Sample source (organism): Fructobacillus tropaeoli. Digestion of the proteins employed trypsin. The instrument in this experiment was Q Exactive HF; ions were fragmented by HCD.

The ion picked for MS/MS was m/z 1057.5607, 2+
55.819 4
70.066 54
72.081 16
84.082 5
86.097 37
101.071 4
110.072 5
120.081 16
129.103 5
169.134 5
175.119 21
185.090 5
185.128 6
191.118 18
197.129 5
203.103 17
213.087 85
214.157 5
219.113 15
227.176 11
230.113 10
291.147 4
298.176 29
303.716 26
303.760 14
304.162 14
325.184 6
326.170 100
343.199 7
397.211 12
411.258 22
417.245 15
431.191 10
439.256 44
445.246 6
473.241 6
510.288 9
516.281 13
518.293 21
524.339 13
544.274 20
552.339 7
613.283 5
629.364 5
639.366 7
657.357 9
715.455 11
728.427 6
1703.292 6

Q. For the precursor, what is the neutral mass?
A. The m/z less the proton mass (1.00728), all multiplied by 2, is 2113.107 Da.

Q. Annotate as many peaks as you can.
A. y1 +R at 175.119; y2 +E at 304.162; y3 +I at 417.245; y4 +T at 518.293; y6 +PI at 728.427; b2 +AF at 219.113; b4 +PD at 431.191; b5 +I at 544.274; b6 +I at 657.357; a2 at 191.118; a5 at 516.281; a6 at 629.364; int(NPI) at 325.184; int(PDI) at 326.170; int(PDII) at 439.256; int(FPDI) at 473.241; int(PDIIL) at 552.339; int(PDIILS) at 639.366; imm. P at 70.066; imm. V at 72.081; imm. L/I at 86.097; imm. F at 120.081

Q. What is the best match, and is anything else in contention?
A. AFPDIILSVDSNNPITIER (99%)

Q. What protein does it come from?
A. Dihydropteroate synthase (R53137_KAKDMLNK_01159, A0ABN9Z079), residues 176 to 194 (other genes whose proteins hold it: 1).

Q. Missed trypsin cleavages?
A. None.

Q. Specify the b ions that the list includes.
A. b2, b4, b5 and b6.

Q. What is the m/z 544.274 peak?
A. Peak m/z 544.274 -> b5: the first 5 residues (AFPDI), charge 1+.